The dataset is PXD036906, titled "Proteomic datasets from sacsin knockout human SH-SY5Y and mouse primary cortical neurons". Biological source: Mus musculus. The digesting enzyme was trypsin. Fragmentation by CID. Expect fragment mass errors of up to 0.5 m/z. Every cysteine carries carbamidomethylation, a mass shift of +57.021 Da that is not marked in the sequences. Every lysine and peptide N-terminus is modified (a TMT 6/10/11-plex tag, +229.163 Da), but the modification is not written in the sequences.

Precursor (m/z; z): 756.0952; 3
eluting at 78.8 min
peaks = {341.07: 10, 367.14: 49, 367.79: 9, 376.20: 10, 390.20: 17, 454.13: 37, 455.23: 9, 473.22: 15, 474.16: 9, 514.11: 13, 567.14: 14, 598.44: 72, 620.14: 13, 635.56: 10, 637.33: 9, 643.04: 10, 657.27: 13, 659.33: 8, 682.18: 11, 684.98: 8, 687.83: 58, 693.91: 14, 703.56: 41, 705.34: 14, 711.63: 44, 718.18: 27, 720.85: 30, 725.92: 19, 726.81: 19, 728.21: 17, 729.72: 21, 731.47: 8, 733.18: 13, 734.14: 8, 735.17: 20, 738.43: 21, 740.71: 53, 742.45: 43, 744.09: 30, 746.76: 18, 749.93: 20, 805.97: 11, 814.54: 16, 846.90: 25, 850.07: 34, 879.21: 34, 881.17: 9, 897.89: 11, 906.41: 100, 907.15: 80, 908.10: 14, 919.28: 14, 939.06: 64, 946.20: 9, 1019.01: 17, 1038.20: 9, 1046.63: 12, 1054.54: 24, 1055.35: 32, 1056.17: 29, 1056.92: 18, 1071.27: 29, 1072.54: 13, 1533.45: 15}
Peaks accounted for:
m/z 376.20: y1
m/z 598.44: y6^2
m/z 705.34: y8^2
m/z 939.06: y12^2
m/z 390.20: b1
m/z 946.20: b12^2
Peptide matches: {"CPQEIVDYIADKK": 0.99}
Modifications: only the fixed ones; Monoisotopic mass: 2265.2647 Da; Cleavages seen: 4 of 12; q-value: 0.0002; Protein: Acyl carrier protein, mitochondrial (Ndufab1, Q9CR21); Location: 140-152; Organism: Mus musculus; Observed mass: 2265.264 Da; Cleavage: one end was not made by the enzyme; Order not shown by the fragments: P2-I5, V6-D7, Y8-K12